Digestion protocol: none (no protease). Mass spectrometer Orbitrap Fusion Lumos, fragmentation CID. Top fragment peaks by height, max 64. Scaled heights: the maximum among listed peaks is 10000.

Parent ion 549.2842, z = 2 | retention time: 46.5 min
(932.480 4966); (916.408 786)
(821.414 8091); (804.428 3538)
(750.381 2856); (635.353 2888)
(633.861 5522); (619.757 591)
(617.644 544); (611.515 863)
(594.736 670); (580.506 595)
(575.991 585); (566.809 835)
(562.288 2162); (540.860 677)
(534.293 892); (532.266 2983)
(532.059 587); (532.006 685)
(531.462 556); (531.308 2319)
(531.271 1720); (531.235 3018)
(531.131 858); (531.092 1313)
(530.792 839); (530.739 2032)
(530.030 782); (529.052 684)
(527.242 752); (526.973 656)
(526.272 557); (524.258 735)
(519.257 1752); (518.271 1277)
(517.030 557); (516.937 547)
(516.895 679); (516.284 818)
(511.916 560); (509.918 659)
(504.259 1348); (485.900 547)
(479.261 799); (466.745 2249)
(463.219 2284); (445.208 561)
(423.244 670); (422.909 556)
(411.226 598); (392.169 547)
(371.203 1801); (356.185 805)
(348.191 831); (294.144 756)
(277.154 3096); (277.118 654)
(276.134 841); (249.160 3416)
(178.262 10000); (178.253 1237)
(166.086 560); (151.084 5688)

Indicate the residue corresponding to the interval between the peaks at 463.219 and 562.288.
Subtraction gives 99.069, which matches the residue mass of valine (V) (99.068).

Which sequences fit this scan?
LYADVGGKQF, firm, 99%

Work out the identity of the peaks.
821.414: y_8
932.480: b_9
804.428: b_8
249.160: a_2
277.154: b_2
635.353: y_6
750.381: y_7
463.219: b_4
466.745: b_9++
562.288: b_5
371.203: GGKQ internal
519.257: y_5-NH3
534.293: a_5
276.134: y_2-H2O
348.191: b_3
479.261: y_4
294.144: y_2
277.118: y_2-NH3
445.208: b_4-H2O
166.086: y_1

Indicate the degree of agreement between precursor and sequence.
The theoretical value, m/z 549.2849, yields a relative error of -1.3 ppm.

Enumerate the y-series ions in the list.
y1, y2, y4, y6, y7 and y8.

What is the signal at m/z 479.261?
The signal at m/z 479.261 corresponds to y_4, namely the last 4 residues (GKQF), charge 1+.

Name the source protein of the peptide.
Translocon-associated protein subunit delta (SSR4, P51571), residues 66 to 75.